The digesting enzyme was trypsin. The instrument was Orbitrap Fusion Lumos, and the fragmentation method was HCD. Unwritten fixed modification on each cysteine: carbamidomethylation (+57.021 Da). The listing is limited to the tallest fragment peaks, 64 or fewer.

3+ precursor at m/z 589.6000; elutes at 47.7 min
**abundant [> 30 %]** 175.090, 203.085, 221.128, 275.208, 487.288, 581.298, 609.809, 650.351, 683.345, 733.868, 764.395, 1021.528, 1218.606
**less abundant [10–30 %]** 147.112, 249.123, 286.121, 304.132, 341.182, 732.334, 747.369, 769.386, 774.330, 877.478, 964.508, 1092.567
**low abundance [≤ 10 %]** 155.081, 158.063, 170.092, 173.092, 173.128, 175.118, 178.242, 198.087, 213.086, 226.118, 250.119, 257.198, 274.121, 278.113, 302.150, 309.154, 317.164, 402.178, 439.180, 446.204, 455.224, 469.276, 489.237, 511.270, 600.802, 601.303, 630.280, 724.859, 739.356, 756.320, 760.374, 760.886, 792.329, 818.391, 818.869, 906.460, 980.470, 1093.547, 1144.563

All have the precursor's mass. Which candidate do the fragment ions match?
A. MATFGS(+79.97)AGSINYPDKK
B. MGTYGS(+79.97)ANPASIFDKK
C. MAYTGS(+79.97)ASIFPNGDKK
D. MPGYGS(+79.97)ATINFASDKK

Option A.

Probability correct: 0.99
Assignments:
- y1+, 147.112
- internal AT-H2O, 155.081
- internal AT, 173.092
- a2+, 175.090
- b2+, 203.085
- internal PD, 213.086
- internal TF-CO, 221.128
- internal TF, 249.123
- internal NY-CO, 250.119
- y2-H2O+, 257.198
- y2+, 275.208
- internal NY, 278.113
- b3-H2O+, 286.121
- b3+, 304.132
- y5-NH3++, 317.164
- internal PDK, 341.182
- y4-H2O+, 469.276
- y4+, 487.288
- y9++, 511.270
- y11-H3PO4++, 581.298
- y12-H3PO4++, 609.809
- y11++, 630.280
- y5+, 650.351
- y13-H3PO4++, 683.345
- y13++, 732.334
- y14-H3PO4++, 733.868
- y6-NH3+, 747.369
- y6+, 764.395
- y15-H3PO4++, 769.386
- b9-H3PO4+, 792.329
- y7+, 877.478
- y8+, 964.508
- y9+, 1021.528
- y10+, 1092.567
- y12-H3PO4+, 1218.606